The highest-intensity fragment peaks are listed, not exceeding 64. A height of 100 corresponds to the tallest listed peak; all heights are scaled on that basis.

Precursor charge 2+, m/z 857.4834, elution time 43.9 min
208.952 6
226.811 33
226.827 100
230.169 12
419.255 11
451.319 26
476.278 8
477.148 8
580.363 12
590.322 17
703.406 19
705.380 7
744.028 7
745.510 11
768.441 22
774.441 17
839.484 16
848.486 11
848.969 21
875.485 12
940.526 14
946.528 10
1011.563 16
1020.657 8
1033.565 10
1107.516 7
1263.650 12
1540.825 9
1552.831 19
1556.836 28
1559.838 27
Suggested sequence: (+304.21)-NGNLATASTEK(+304.21) (prob. 99%)
Precursor error: -1.8 ppm | Intensity explained: 47% | Observed mass: 1712.952 Da | Residues whose order the peaks leave open: none
Ions assigned: {"y1": 451.319, "y2": 580.363, "y4": 768.441, "y5": 839.484, "y6": 940.526, "y7": 1011.563, "b1": 419.255, "b2": 476.278, "b3": 590.322, "b4": 703.406, "b5": 774.441, "b6": 875.485, "b7": 946.528, "b8": 1033.565, "b10": 1263.650, "prec-H2O++": 848.486, "prec-NH3++": 848.969}

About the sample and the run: Digestion protease: trypsin. Measurements were performed with Orbitrap Fusion Lumos as the instrument.